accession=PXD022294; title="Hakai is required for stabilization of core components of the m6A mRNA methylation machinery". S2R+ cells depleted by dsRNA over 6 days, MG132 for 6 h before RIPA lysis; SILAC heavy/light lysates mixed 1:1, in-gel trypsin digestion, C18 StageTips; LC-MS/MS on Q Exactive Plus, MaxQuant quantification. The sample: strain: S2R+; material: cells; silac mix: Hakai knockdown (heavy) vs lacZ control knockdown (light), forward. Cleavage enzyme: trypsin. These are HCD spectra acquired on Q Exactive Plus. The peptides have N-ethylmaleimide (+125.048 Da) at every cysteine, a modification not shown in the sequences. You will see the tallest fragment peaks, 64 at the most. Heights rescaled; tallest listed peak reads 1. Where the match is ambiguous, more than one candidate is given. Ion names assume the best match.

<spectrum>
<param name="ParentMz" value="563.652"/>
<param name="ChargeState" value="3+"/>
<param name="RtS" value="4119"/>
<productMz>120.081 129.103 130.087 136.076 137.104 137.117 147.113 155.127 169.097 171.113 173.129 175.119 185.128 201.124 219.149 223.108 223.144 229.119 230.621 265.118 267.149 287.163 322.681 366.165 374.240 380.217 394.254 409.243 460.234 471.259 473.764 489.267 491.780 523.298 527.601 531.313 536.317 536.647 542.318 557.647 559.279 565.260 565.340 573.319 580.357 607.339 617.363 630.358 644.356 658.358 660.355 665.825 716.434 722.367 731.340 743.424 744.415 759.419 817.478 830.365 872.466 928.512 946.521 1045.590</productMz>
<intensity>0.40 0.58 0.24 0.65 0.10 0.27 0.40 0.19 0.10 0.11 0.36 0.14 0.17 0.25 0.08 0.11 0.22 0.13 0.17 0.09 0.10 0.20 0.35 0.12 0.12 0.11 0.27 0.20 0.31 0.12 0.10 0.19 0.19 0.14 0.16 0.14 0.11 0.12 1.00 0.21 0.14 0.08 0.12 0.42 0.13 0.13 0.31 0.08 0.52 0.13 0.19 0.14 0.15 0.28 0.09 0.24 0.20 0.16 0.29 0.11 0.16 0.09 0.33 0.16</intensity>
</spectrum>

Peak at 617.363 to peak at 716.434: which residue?
The gap amounts to 99.071; the matching residue is valine (V) at residue mass 99.068.

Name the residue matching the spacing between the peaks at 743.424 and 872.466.
Between the peaks lies a gap of 129.042, matching glutamate (E), for which the residue mass is 129.043.

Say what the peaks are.
147.113 y1
374.240 y3
489.267 y4
617.363 y5
716.434 y6
817.478 y7
409.243 y7^2
946.521 y8
473.764 y8^2
1045.590 y9
523.298 y9^2
460.234 b4
230.621 b4^2
573.319 b5
287.163 b5^2
644.356 b6
322.681 b6^2
743.424 b7
872.466 b8
658.358 b12^2
129.103 y1-18
130.087 y1-17
471.259 y4-18
928.512 y8-18
580.357 b6-64
542.318 precursor-64^3
557.647 precursor-18^3
171.113 int. AV
173.129 int. TV-28
185.128 int. LA
201.124 int. TV
229.119 int. VE

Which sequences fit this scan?
  RGVM(ox)LAVETVKDNLK - 0.99

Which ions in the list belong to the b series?
b4, b5, b6, b7, b8 and b12.

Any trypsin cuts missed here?
2 skipped, after R1 and K11.